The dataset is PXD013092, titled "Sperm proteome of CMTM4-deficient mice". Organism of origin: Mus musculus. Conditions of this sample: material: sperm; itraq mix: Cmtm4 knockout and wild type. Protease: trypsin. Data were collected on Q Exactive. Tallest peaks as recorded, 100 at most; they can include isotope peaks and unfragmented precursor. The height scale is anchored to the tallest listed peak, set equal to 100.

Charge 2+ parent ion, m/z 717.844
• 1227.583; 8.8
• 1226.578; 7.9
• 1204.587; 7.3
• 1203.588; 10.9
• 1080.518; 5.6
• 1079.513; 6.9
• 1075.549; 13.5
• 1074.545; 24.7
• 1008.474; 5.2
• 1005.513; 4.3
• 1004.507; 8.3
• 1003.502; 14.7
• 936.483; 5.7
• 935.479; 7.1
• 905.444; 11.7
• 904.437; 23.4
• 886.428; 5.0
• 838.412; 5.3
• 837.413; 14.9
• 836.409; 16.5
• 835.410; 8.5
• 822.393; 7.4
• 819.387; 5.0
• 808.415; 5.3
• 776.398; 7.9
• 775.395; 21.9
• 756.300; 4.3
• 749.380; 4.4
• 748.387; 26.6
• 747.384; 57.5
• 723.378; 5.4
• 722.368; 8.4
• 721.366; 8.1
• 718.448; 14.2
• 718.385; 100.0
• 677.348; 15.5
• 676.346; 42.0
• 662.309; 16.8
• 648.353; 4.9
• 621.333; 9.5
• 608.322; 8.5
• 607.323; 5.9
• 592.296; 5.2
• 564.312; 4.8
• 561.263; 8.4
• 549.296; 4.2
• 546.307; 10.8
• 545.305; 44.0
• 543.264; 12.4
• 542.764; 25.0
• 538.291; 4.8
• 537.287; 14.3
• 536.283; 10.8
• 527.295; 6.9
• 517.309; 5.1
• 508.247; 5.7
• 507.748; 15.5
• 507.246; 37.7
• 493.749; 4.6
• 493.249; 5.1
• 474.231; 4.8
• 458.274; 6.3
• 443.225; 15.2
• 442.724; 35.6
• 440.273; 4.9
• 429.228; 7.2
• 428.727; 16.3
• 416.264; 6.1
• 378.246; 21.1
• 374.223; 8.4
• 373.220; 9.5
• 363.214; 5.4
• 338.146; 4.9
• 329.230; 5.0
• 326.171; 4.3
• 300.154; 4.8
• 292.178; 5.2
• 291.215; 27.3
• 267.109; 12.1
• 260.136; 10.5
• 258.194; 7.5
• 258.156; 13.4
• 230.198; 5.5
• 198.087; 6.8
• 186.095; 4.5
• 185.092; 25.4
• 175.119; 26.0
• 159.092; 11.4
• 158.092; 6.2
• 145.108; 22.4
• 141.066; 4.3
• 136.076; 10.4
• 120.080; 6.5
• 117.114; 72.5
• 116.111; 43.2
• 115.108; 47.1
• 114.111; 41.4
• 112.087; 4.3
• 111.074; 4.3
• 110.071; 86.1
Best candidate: (itraq4)-FAWVM(ox)GMNYR
Match confidence: 0.50
Next best: (itraq4)-FAWVMGM(ox)NYR - 0.35
Species: Mus musculus
Observed mass: 1433.673 Da
Peak annotations for the first candidate:
ion	m/z
y1	175.12
b1	292.18
b2	363.21
b3	549.30
b4	648.35
y1-NH3	158.09
y7-CH4SO	822.39
y8-CH4SO	1008.47
y9-CH4SO	1079.51
immonium R-NH3	112.09
immonium F	120.08
immonium Y	136.08
immonium W	159.09
tag ion	145.11
tag reporter	114.11
tag reporter	115.11
tag reporter	116.11
tag reporter	117.11
y9-CH4SO isotope	1080.52